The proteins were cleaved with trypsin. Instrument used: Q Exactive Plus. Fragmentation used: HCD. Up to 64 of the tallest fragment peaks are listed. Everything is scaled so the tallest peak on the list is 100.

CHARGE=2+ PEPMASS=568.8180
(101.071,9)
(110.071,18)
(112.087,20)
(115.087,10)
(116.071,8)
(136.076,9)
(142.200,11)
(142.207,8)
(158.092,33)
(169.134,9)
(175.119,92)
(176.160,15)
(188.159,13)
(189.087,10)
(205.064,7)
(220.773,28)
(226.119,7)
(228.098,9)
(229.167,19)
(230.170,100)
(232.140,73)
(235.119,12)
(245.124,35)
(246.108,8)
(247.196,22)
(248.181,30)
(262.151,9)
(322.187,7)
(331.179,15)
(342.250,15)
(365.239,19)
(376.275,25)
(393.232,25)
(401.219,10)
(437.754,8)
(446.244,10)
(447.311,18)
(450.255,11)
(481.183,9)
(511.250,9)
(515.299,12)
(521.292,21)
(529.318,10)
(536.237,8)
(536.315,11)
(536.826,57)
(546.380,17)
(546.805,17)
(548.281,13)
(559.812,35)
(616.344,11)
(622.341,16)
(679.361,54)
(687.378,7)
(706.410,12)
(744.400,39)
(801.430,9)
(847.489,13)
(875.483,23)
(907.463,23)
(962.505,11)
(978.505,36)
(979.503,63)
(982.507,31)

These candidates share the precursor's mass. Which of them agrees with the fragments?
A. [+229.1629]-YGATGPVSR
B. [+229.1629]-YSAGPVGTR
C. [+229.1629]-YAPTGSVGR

A
Ion types: b and y; matched: 12 for A, 5 for B and 5 for C.

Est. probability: 99%
Peak identities: 175.119: y1 | 262.151: y2 | 515.299: y5 | 616.344: y6 | 687.378: y7 | 744.400: y8 | 393.232: b1 | 450.255: b2 | 521.292: b3 | 622.341: b4 | 679.361: b5 | 875.483: b7 | 158.092: y1-NH3 | 245.124: y2-NH3 | 365.239: a1 | 847.489: a7 | 559.812: parent-H2O++ | 112.087: imm(R-NH3) | 136.076: imm(Y) | 230.170: whole tag